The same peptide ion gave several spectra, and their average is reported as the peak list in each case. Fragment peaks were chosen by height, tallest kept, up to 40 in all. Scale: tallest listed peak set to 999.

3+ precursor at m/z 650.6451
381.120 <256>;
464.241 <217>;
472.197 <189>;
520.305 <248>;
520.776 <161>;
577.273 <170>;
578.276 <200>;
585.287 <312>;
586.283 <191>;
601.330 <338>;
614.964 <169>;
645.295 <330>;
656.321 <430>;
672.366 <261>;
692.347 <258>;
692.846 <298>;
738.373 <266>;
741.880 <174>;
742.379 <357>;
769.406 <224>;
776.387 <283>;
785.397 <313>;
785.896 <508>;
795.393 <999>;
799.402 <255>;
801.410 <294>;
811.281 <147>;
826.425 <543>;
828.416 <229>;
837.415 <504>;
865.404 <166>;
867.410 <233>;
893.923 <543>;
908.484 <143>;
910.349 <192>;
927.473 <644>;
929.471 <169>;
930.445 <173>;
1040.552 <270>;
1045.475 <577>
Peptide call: YGC(cam)SVEDVITGLAIHC(cam)R (confidence 99%)
Modifications: carbamidomethylation on C3 and carbamidomethylation on C16 | Bond coverage: 13 of 16 | Order not shown by the fragments: E6-D7, H15-R17
Explained peaks: b3 (381.120) | y8^2 (464.241) | y3 (472.197) | y9^2 (520.776) | y15^3 (577.273) | y4 (585.287) | y4 iso1 (586.283) | y5 (656.321) | y12^2 (692.347) | y12^2 iso1 (692.846) | y13^2 (741.880) | y6 (769.406) | y14-H2O^2 (776.387) | y14^2 (785.397) | y14^2 iso1 (785.896) | b7 (811.281) | y7 (826.425) | y15^2 (865.404) | y16^2 (893.923) | b8 (910.349) | y8 (927.473) | y9 (1040.552)

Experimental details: The material is from Zea mays. Fragmentation used: CID.